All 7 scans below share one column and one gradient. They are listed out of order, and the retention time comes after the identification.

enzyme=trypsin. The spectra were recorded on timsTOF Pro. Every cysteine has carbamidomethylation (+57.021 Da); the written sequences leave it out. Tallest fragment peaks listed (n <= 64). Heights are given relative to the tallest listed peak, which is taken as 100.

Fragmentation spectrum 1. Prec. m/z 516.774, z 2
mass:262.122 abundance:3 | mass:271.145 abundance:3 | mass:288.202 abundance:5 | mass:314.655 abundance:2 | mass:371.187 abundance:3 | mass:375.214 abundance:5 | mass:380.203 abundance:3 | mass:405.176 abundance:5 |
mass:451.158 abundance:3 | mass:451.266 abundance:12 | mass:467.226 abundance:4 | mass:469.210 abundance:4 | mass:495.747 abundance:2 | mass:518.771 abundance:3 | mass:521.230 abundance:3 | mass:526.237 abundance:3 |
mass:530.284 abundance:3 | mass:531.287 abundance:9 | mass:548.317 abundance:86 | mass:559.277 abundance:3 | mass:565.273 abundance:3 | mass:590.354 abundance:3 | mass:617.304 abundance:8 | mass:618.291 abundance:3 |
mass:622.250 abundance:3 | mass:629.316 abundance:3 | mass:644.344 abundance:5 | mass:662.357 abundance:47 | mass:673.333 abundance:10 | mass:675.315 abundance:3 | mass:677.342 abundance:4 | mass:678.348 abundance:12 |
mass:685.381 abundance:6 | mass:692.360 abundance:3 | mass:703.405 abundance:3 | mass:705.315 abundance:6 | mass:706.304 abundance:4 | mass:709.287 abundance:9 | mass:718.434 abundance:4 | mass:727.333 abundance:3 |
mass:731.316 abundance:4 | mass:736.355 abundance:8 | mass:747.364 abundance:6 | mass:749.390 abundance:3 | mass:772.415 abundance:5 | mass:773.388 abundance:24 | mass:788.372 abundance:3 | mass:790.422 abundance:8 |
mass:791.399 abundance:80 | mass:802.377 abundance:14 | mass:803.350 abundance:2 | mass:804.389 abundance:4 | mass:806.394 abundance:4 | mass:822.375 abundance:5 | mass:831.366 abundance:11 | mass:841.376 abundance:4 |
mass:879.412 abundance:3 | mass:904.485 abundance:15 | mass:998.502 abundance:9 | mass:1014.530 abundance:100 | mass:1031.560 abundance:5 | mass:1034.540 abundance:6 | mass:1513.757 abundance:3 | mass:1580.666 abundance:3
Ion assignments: 288.20 = y2 +IR | 451.27 = y3 +Y | 548.32 = y4 +P | 662.36 = y5 +N | 791.40 = y6 +E | 904.49 = y7 +L | 371.19 = b3 +QLE | 531.29 = y4-NH3 | 773.39 = y6-H2O | 467.23 = b4-H2O | 727.33 = b6-H2O
Proposed peptide: QLENPYIR
Chance of being right: 99%
Eluted at 13.4 min

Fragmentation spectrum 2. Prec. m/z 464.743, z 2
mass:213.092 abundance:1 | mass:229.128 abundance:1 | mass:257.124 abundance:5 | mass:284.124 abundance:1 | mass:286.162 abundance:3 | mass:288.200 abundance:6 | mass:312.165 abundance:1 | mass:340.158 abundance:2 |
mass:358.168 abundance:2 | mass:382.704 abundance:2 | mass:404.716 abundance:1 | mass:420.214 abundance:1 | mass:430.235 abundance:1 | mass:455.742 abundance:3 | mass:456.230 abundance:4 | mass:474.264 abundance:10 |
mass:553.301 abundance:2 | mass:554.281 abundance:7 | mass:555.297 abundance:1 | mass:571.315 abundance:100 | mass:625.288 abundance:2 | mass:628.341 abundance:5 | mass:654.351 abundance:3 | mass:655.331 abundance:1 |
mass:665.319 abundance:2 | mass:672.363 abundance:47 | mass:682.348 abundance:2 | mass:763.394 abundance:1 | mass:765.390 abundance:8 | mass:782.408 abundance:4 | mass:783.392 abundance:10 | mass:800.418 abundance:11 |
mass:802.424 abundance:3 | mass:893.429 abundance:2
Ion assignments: 288.20 = y2 +LR | 474.26 = y4 +GE | 571.32 = y5 +P | 286.16 = y5 2+ | 672.36 = y6 +T | 800.42 = y7 +Q | 257.12 = b3 +GAQ | 358.17 = b4 +T | 553.30 = y5-H2O | 554.28 = y5-NH3 | 654.35 = y6-H2O | 655.33 = y6-NH3 | 782.41 = y7-H2O | 783.39 = y7-NH3 | 340.16 = b4-H2O | 229.13 = a3 | 455.74 = p-H2O 2+ | 456.23 = p-NH3 2+ | 284.12 = int(PGE)
Proposed peptide: GAQTPGELR
Chance of being right: 99%
Eluted at 8.0 min

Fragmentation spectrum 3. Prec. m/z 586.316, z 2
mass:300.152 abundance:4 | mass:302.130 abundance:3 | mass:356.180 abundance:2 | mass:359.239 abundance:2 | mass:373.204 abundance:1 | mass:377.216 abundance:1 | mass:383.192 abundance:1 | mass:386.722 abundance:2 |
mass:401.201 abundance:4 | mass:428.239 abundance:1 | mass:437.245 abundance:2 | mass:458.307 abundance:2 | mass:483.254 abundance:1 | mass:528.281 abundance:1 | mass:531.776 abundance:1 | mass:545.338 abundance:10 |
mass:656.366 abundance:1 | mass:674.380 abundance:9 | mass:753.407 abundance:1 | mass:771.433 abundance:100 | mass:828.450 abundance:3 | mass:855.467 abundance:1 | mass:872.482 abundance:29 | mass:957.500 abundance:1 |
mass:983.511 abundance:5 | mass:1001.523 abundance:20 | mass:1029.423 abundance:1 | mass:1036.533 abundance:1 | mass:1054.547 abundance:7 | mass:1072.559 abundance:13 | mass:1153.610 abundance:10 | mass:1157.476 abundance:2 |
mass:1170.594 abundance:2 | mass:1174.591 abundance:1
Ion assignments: 359.24 = y3 +IAR | 458.31 = y4 +V | 545.34 = y5 +S | 674.38 = y6 +E | 771.43 = y7 +P | 872.48 = y8 +T | 1001.52 = y9 +E | 1072.56 = y10 +A | 300.15 = b3 +VAE | 401.20 = b4 +T | 656.37 = y6-H2O | 377.22 = y7-H2O 2+ | 983.51 = y9-H2O | 1054.55 = y10-H2O | 383.19 = b4-H2O | 373.20 = a4
Proposed peptide: VAETPESVIAR
Chance of being right: 99%
Eluted at 13.7 min

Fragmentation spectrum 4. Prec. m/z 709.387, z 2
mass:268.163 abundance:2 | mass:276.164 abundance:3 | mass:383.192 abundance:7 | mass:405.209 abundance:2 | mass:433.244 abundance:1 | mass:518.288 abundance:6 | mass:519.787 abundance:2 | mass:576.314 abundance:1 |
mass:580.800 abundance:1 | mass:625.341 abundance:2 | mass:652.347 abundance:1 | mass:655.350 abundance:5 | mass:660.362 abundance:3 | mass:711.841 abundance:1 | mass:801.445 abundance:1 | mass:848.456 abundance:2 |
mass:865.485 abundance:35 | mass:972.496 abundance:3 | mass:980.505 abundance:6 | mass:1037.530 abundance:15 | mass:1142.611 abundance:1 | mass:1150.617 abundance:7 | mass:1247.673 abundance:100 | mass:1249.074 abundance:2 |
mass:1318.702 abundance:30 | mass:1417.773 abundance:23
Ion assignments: 276.16 = y2 +TR | 405.21 = y3 +E | 518.29 = y4 +I | 655.35 = y5 +H | 865.49 = y7 +PI | 433.24 = y7 2+ | 980.51 = y8 +D | 1037.53 = y9 +G | 1150.62 = y10 +L | 1247.67 = y11 +P | 1318.70 = y12 +A | 268.16 = b3 +VAP | 1142.61 = b11 | 848.46 = y7-NH3 | 1417.77 = p | 383.19 = int(PLGD)
Proposed peptide: VAPLGDPIHIETR
Chance of being right: 99%
Eluted at 17.1 min

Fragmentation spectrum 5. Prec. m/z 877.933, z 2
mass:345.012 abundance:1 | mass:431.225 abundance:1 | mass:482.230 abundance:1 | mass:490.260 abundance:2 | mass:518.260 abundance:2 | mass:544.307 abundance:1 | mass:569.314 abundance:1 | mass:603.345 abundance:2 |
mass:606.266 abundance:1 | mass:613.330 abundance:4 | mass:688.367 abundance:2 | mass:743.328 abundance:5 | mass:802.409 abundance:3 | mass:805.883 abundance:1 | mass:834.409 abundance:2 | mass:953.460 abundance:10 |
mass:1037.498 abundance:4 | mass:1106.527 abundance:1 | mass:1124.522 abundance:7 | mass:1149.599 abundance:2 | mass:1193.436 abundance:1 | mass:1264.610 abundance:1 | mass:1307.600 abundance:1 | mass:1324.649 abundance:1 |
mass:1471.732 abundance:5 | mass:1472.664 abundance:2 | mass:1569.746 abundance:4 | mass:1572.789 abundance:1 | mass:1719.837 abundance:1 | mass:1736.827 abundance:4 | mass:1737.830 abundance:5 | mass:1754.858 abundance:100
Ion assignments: 606.27 = y5 | 743.33 = y6 +H | 953.46 = y8 +PI | 1124.52 = y10 +GN | 1324.65 = y12 +SL | 1471.73 = y13 +F | 834.41 = y15 2+ +PV | 431.23 = b4 | 518.26 = b5 +S | 688.37 = b7 +LG | 802.41 = b8 +N | 1149.60 = b11 +PIH | 1264.61 = b12 +D | 1106.53 = y10-H2O | 1307.60 = y12-NH3 | 613.33 = b6-H2O | 490.26 = a5 | 1754.86 = p | 544.31 = int(PVFSL)
Proposed peptide: SPVFSLGNPIHDSEQK
Chance of being right: 99%
Eluted at 17.4 min

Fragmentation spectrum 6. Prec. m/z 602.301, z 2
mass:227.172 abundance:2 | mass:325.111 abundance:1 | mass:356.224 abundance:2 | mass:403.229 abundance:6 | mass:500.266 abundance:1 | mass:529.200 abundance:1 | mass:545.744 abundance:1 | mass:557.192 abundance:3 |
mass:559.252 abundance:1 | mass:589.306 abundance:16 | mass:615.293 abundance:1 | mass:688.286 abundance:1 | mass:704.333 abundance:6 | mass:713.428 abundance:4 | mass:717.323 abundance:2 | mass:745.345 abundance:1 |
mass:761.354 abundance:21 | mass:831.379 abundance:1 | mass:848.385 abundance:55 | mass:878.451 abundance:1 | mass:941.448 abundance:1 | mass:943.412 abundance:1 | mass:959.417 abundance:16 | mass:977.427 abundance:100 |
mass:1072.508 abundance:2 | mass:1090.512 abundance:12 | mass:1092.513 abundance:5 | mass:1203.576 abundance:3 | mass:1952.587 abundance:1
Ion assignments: 403.23 = y3 +LDR | 589.31 = y4 +W | 704.33 = y5 +D | 761.35 = y6 +G | 848.39 = y7 +S | 977.43 = y8 +E | 1090.51 = y9 +I | 227.17 = b2 +LI | 500.27 = b5 +ESG | 615.29 = b6 +D | 959.42 = y8-H2O | 1072.51 = y9-H2O
Proposed peptide: LIESGDWLDR
Chance of being right: 99%
Eluted at 19.1 min

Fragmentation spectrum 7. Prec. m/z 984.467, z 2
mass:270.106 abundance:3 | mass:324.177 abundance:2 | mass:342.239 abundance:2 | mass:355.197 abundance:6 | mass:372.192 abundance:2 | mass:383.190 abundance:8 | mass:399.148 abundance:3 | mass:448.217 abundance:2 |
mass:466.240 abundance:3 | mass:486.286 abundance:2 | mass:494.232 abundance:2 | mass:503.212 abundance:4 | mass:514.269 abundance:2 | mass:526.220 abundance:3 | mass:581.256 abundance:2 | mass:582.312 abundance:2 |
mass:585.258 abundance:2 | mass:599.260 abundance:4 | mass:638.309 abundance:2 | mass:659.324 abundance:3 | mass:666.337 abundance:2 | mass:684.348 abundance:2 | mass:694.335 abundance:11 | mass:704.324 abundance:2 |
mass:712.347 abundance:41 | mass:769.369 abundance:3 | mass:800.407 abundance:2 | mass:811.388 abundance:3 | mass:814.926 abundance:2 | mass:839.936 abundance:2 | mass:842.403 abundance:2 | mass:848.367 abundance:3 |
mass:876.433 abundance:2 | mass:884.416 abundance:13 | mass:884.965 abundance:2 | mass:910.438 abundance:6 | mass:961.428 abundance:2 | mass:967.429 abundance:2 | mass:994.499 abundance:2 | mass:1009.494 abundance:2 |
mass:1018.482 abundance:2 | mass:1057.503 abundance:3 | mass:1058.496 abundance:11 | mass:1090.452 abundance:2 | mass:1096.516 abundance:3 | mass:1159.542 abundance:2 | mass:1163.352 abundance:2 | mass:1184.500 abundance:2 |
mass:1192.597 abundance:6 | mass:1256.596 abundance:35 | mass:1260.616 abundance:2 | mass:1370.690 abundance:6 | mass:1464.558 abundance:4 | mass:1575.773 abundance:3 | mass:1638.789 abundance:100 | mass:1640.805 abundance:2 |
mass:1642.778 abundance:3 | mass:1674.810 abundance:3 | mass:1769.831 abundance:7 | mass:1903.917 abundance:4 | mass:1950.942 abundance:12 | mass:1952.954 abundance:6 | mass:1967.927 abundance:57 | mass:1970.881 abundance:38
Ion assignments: 848.37 = y6 | 961.43 = y7 +L | 1058.50 = y8 +P | 1159.54 = y9 +T | 1256.60 = y10 +P | 1638.79 = y14 | 884.42 = y15 2+ +E | 599.26 = b6 | 712.35 = b7 +I | 910.44 = b9 +PT | 994.50 = y8-CH4SO | 1192.60 = y10-CH4SO | 811.39 = y14-NH3 2+ | 581.26 = b6-H2O | 694.34 = b7-H2O | 1967.93 = p | 270.11 = int(PGD) | 383.19 = int(PGDI) | 399.15 = int(EPGD)
Proposed peptide: SIEPGDIPTPLM[+15.9949]AEYYR
Chance of being right: 99%
Eluted at 22.3 min